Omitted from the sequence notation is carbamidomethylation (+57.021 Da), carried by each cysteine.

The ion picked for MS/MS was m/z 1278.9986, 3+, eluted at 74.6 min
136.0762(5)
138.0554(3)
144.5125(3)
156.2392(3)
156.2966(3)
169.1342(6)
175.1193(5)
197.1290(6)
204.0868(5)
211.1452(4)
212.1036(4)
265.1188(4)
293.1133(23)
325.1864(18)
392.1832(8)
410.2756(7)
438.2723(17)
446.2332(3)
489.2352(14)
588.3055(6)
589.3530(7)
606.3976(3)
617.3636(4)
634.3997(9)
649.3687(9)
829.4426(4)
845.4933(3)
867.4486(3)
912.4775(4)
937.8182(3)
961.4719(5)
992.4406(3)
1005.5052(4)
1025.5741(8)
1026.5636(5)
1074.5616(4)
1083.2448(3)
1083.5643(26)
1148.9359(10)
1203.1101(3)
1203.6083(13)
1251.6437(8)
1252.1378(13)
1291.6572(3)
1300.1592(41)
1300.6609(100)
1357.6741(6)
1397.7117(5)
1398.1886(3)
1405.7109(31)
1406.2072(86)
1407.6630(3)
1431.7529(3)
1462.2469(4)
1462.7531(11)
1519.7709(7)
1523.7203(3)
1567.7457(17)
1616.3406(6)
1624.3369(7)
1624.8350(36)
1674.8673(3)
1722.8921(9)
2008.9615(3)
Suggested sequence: YEVPVPLNLPNPPPLWGEQTYKVEINEEPFGIR
Chance of being right: 90%
Theoretical neutral mass: 3833.9669 Da
Matched intensity: 67%
Bonds covered: 15 of 32
Precursor neutral mass: 3833.974 Da
Assigned peaks: 136.0762 -> imm. Y | 175.1193 -> y1 | 265.1188 -> a2 | 293.1133 -> b2 | 325.1864 -> int. PLN | 392.1832 -> b3 | 438.2723 -> int. PLNL | 489.2352 -> b4 | 588.3055 -> b5 | 589.3530 -> y5 | 649.3687 -> int. PLNLPN | 912.4775 -> b8 | 961.4719 -> y8 | 1025.5741 -> b9 | 1074.5616 -> y9 | 1203.1101 -> y20^2 | 1203.6083 -> y10 | 1251.6437 -> y21^2 | 1252.1378 -> y21^2+i | 1291.6572 -> y22-17^2 | 1300.1592 -> y22^2 | 1300.6609 -> y22^2+i | 1405.7109 -> y24^2 | 1406.2072 -> y24^2+i | 1462.2469 -> y25^2 | 1462.7531 -> y25^2+i | 1624.3369 -> y28^2 | 2008.9615 -> y17

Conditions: Sample organism: Danio rerio. Peptides were produced with trypsin as the protease. Spectra were recorded on Q Exactive HF using HCD fragmentation.